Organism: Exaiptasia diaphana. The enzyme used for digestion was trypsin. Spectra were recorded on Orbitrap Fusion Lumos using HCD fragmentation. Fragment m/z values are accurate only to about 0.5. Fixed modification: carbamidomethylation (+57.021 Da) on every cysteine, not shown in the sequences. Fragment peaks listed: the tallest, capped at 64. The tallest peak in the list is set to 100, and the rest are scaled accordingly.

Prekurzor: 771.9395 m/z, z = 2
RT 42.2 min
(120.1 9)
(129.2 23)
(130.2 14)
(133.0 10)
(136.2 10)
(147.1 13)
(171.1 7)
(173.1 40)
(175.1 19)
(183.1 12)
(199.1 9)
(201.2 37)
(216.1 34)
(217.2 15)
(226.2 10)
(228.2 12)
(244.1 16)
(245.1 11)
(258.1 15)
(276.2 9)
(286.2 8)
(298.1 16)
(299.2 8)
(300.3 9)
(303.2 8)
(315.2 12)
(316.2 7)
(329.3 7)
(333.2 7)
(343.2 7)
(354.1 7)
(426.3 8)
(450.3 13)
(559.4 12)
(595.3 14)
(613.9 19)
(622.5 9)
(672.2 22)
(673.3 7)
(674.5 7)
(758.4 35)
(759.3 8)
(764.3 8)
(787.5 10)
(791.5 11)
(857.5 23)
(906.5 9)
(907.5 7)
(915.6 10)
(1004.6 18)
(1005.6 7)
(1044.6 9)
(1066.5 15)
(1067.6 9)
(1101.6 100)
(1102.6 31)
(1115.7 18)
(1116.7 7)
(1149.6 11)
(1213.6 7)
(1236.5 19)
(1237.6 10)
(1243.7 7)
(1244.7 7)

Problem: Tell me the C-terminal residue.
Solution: That is lysine (K).

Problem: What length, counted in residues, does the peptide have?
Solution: Peptide length = 14 residues.

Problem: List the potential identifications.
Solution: TVVQAEKLDGLLEK
Confidence: very high, 99%

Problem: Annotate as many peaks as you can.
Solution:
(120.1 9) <n/a>
(129.2 23) <y_1-18>
(130.2 14) <n/a>
(133.0 10) <n/a>
(136.2 10) <n/a>
(147.1 13) <y_1>
(171.1 7) <n/a>
(173.1 40) <a_2>
(175.1 19) <n/a>
(183.1 12) <b_2-18>
(199.1 9) <n/a>
(201.2 37) <b_2>
(216.1 34) <n/a>
(217.2 15) <n/a>
(226.2 10) <n/a>
(228.2 12) <n/a>
(244.1 16) <n/a>
(245.1 11) <n/a>
(258.1 15) <y_2-18>
(276.2 9) <y_2>
(286.2 8) <n/a>
(298.1 16) <n/a>
(299.2 8) <n/a>
(300.3 9) <b_3>
(303.2 8) <n/a>
(315.2 12) <n/a>
(316.2 7) <n/a>
(329.3 7) <n/a>
(333.2 7) <n/a>
(343.2 7) <n/a>
(354.1 7) <n/a>
(426.3 8) <n/a>
(450.3 13) <n/a>
(559.4 12) <y_5>
(595.3 14) <n/a>
(613.9 19) <n/a>
(622.5 9) <y_11^2>
(672.2 22) <y_12^2>
(673.3 7) <n/a>
(674.5 7) <y_6>
(758.4 35) <n/a>
(759.3 8) <n/a>
(764.3 8) <n/a>
(787.5 10) <y_7>
(791.5 11) <n/a>
(857.5 23) <n/a>
(906.5 9) <n/a>
(907.5 7) <n/a>
(915.6 10) <y_8>
(1004.6 18) <n/a>
(1005.6 7) <n/a>
(1044.6 9) <y_9>
(1066.5 15) <n/a>
(1067.6 9) <n/a>
(1101.6 100) <n/a>
(1102.6 31) <n/a>
(1115.7 18) <y_10>
(1116.7 7) <y_10 isotope>
(1149.6 11) <n/a>
(1213.6 7) <n/a>
(1236.5 19) <n/a>
(1237.6 10) <n/a>
(1243.7 7) <y_11>
(1244.7 7) <n/a>

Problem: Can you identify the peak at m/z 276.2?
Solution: The peak at m/z 276.2 comes from y_2, that is, the last 2 residues (EK), charge 1+.

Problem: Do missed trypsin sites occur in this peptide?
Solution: 1 found, after K7.

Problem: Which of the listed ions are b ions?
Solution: b2 and b3.